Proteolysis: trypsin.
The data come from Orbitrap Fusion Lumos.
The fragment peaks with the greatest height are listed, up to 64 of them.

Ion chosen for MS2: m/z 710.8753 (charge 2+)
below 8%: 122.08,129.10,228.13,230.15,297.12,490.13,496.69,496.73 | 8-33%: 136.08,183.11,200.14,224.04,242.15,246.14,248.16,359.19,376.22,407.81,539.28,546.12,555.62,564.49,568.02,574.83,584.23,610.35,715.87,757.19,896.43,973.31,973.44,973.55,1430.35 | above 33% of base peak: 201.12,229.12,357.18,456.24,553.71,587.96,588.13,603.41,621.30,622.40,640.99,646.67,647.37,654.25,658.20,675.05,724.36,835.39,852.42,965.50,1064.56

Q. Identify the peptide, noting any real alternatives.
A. {"DLQVLQNAYQTK": "secure"}

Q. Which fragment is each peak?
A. 248.16 (y2), 376.22 (y3), 539.28 (y4), 724.36 (y6), 852.42 (y7), 965.50 (y8), 1064.56 (y9), 229.12 (b2), 357.18 (b3), 456.24 (b4), 129.10 (y1-H2O), 230.15 (y2-H2O), 359.19 (y3-NH3), 835.39 (y7-NH3), 201.12 (a2), 200.14 (internal QV-CO), 228.13 (internal QV), 242.15 (internal LQ), 136.08 (Y immonium)

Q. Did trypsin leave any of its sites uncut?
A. No, none.

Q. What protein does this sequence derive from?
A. Uncharacterized protein (SS50377_21659, A0A9P8LXL8), residues 325 to 336 (shared; other genes: 1).

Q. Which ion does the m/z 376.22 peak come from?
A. m/z: 376.22 | Ion: y3 | Description: the last 3 residues (QTK), charge 1+